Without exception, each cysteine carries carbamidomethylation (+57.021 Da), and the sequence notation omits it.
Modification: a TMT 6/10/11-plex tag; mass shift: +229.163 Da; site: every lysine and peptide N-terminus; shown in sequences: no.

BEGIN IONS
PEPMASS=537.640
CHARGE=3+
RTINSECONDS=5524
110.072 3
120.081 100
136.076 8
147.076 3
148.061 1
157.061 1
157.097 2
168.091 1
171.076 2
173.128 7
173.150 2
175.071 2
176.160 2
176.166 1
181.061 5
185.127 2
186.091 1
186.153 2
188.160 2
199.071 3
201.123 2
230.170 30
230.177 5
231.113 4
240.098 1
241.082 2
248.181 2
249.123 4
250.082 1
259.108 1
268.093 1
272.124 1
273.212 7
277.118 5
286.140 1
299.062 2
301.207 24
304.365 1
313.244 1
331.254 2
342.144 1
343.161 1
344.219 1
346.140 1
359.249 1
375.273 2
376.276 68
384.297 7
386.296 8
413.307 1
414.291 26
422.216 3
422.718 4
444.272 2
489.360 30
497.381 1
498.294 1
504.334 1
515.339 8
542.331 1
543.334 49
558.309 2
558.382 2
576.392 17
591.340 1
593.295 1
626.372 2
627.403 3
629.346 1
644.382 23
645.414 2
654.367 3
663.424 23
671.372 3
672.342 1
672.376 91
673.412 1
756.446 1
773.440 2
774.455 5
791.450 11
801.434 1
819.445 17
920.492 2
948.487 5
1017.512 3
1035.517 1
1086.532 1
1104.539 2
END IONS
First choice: AIEEFESSLK
How sure: 0.99
Next best: none found
Modified residues: only the fixed ones
Theoretical neutral mass: 1609.8969 Da
Matched intensity: 84%
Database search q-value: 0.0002
From protein: Dystonin (DST, Q03001)
Protein positions: 647-656
Organism: Homo sapiens
Measured neutral mass: 1609.898 Da
Order taken from the database: none
Peak annotations:
120.08  immonium F
672.38  b4
376.28  y1
543.33  b3
230.17  tag ion
489.36  y2
414.29  b2
301.21  b1
663.42  y4
644.38  a4
576.39  y3
819.45  b5
791.45  a5
515.34  a3
386.30  a2
273.21  a1
173.13  internal-SL-CO
277.12  internal-EF
774.46  y5-H2O
948.49  b6
249.12  internal-EF-CO
654.37  b4-H2O
1017.51  b7-H2O
147.08  internal-SS-CO
920.49  a6
558.38  y3-H2O
175.07  internal-SS
201.12  internal-SL
645.41  y4-H2O
1104.54  b8-H2O
359.25  y1-NH3
259.11  internal-EF-H2O
157.06  internal-SS-H2O
1035.52  b7
801.43  b5-H2O

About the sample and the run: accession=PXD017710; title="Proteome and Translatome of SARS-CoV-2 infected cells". This one is from Homo sapiens. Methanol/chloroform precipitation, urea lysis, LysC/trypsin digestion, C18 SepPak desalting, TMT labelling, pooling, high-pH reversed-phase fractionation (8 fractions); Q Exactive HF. The sample: run type: fraction series; material: cells; fraction: 3. Enzyme: trypsin. Fragment spectra were generated by HCD and measured on Q Exactive HF.